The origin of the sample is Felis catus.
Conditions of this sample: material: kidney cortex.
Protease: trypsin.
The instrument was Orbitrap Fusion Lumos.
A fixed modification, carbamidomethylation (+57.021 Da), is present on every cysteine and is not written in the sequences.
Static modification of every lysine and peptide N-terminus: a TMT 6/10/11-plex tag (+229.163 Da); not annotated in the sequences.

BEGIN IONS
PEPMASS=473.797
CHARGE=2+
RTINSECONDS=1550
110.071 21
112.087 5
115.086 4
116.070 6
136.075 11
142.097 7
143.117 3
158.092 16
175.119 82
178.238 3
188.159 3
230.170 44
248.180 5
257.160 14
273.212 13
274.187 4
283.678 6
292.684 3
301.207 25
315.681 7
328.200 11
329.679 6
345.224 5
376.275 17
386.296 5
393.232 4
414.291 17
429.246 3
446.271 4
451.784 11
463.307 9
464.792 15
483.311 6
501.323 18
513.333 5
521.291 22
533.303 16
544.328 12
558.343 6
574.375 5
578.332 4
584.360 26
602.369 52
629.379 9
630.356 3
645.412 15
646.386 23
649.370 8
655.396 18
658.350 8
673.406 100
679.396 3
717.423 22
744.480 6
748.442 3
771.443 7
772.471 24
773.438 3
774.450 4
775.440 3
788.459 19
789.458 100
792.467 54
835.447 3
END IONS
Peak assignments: 175.12 (y1) | 274.19 (y2) | 345.22 (y3) | 446.27 (y4) | 533.30 (y5) | 646.39 (y6) | 301.21 (b1) | 414.29 (b2) | 501.32 (b3) | 602.37 (b4) | 673.41 (b5) | 772.47 (b6) | 158.09 (y1-NH3) | 257.16 (y2-NH3) | 328.20 (y3-NH3) | 429.25 (y4-NH3) | 483.31 (b3-H2O) | 584.36 (b4-H2O) | 655.40 (b5-H2O) | 273.21 (a1) | 386.30 (a2) | 574.38 (a4) | 645.41 (a5) | 744.48 (a6) | 464.79 (precursor-H2O^2) | 112.09 (immonium R-NH3) | 230.17 (whole tag)
Best hit: AISTAVR
P(correct): 0.99
Monoisotopic mass: 945.5810 Da
Intensity explained: 57%
Bonds covered: 6 of 6
Protein: Fructose-1,6-bisphosphatase 1 (FBP1, A0ABI7WF20)
Position in protein: 44-50
Organism: Felis catus